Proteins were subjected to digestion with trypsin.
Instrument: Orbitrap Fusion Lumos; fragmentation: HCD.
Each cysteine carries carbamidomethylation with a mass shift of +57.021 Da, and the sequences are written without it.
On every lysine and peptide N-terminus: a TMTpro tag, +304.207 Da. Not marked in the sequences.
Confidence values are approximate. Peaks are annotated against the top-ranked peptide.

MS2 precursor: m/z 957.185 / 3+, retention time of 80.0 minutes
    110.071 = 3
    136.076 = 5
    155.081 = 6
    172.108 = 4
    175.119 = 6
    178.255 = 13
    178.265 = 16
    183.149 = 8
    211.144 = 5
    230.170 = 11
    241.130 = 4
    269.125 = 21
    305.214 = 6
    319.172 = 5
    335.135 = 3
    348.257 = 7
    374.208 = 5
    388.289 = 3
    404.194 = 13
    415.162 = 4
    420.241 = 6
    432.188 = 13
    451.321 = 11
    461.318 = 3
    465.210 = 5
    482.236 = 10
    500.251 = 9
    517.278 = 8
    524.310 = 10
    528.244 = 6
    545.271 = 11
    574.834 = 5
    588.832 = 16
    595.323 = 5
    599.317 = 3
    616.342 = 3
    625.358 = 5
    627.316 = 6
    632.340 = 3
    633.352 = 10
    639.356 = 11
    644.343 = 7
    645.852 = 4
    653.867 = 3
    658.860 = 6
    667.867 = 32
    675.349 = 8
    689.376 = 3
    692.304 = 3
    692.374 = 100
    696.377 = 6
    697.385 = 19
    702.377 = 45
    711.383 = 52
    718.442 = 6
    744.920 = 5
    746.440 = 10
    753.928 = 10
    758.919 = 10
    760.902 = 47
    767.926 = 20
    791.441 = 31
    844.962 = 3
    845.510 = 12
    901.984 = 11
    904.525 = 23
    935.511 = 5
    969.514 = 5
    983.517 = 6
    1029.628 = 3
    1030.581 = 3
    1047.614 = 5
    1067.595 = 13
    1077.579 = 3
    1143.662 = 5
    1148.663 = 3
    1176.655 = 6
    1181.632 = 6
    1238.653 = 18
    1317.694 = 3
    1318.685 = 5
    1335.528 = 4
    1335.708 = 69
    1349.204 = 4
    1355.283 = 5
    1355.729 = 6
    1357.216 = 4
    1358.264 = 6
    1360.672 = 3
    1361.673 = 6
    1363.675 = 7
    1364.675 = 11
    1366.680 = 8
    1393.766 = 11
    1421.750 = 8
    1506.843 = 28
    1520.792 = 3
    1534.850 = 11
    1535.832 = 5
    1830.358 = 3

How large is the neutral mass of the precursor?
Result 2868.533 Da; calc: (m/z − 1.00728) × 3.

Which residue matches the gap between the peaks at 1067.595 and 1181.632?
Measured gap 114.037 versus residue mass 114.043: a match to asparagine (N).

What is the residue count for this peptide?
Number of residues: 24.

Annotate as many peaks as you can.
y6 (692.374), y12 (1335.708), b11++ (711.383), b11-H2O++ (702.377), b10++ (667.867), y7 (791.441), a12 (1506.843), y8 (904.525), int. PGN (269.125), b12++ (767.926), y11 (1238.653), b8++ (588.832), int. PGNY (432.188), y9 (1067.595), int. PGNYL (545.271), b9++ (639.356), b15++ (901.984), b12 (1534.850), a11 (1393.766), b12-H2O++ (758.919), y4 (482.236), b7++ (524.310), b11 (1421.750), int. LP-CO (183.149), y6-NH3 (675.349), int. PGNYLV (644.343), cleaved tag (305.214), b8 (1176.655), int. PG (155.081), b16++ (983.517), y10 (1181.632), b10-H2O++ (658.860), y1 (175.119), y14 (1535.832), y12-NH3 (1318.685), y3 (319.172), int. LP (211.144), y5 (595.323), y4-NH3 (465.210), int. PIY (374.208), Y immonium (136.076), b7 (1047.614), b10-NH3 (1317.694), int. GNY (335.135), b14++ (844.962), a8 (1148.663), b1 (461.318), b7-NH3 (1030.581)

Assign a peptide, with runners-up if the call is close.
RSLLSGEETGSLPGNYLVPIYSGR
How sure: 99%
Close rivals: n/a

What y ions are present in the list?
y1, y3, y4, y5, y6, y7, y8, y9, y10, y11, y12 and y14.

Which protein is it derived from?
Myomesin-1 (Myom1, Q62234), residues 132 to 155.